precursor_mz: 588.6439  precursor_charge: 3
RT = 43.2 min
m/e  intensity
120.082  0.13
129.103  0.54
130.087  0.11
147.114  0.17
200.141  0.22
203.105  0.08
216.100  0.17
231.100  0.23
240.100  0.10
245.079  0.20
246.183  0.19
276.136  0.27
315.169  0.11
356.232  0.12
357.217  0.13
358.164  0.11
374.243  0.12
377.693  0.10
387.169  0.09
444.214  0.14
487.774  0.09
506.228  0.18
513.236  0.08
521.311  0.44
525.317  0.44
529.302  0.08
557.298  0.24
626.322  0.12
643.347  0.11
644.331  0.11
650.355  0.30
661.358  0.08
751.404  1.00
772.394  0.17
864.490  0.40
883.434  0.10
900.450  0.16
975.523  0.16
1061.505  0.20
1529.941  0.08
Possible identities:
- AKDELSQQLTEFQVK (0.99)
PTMs: none; Elemental formula: C77H126N20O27; Calculated monoisotopic mass: 1762.9101 Da; Matched intensity: 84%; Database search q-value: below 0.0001; Source protein: Uncharacterized protein LOC113505691 isoform X1 (LOC113505691, A0A7E5WUS7); Location: 493-507; Organism: Trichoplusia ni
Assigned peaks:
immonium F 120.082
y1-H2O 129.103
y1-NH3 130.087
y1 147.114
b2 200.141
TE-CO internal 203.105
SQ internal 216.100
TE internal 231.100
DE internal 245.079
y2 246.183
FQ internal 276.136
b3 315.169
y3-H2O 356.232
y3-NH3 357.217
DEL internal 358.164
y3 374.243
b7-H2O^2+ 377.693
b4 444.214
y8-H2O^2+ 487.774
TEFQ internal 506.228
y4 521.311
a5 529.302
b5 557.298
b6-H2O 626.322
b6 644.331
y5 650.355
y6 751.404
b7 772.394
y7 864.490
b8 900.450
y8-NH3 975.523

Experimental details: Source species: Trichoplusia ni. Recorded for this sample: strain: High Five cells; material: purified recombinant human UBR4/KCMF1/CALM1 complex with copurified insect proteins; extract: HisTrap affinity and size-exclusion purification. The peptides result from digestion with trypsin. Measured on Orbitrap Exploris 480 (HCD).